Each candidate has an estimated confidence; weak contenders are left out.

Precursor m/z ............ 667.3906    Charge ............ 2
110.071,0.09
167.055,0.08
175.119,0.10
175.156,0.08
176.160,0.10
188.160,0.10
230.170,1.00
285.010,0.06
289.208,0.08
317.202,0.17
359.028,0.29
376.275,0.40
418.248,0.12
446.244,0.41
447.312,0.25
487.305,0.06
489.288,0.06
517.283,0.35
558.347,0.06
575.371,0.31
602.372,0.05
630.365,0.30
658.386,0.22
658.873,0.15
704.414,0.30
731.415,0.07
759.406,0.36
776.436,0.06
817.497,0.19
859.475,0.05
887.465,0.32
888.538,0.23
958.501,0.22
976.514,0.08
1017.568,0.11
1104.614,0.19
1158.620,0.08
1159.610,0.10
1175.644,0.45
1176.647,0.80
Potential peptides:
1) [TMT6plex]-SEALEQAK[TMT6plex] (prob. 99%)
Molecular formula: C52[13C]8H102N12[15N]2O19 | Monoisotopic mass: 1332.7655 Da | Share of listed intensity explained: 68% | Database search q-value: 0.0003 | Stretches of unproven order: none
Fragment matches: whole tag 230.170, b2 446.244, y1 376.275, b5 759.406, b3 517.283, b6 887.465, y3 575.371, y4 704.414, b4 630.365, y2 447.312, y6 888.538, b7 958.501, precursor-H2O++ 658.386, y5 817.497, b1 317.202, precursor-NH3++ 658.873, a2 418.248, y7 1017.568, a1 289.208, a5 731.415, y3-NH3 558.347, a3 489.288, a4 602.372, a6 859.475

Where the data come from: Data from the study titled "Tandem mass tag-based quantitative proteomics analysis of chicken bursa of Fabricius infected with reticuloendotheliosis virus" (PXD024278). Taxon: Gallus gallus. The study examines how reticuloendotheliosis virus infection changes the proteome of the chicken bursa of Fabricius over time. Uninfected control chickens were compared with chickens 7, 14, 21 and 28 days after intraperitoneal infection, three chickens per group, using TMT labelling with all groups pooled in each multiplexed set. Sample details: strain: specific-pathogen-free chicken; material: bursa of Fabricius; fraction: 5. Digested with trypsin. The peptide ions were fragmented by HCD; the mass spectrometer was Q Exactive Plus.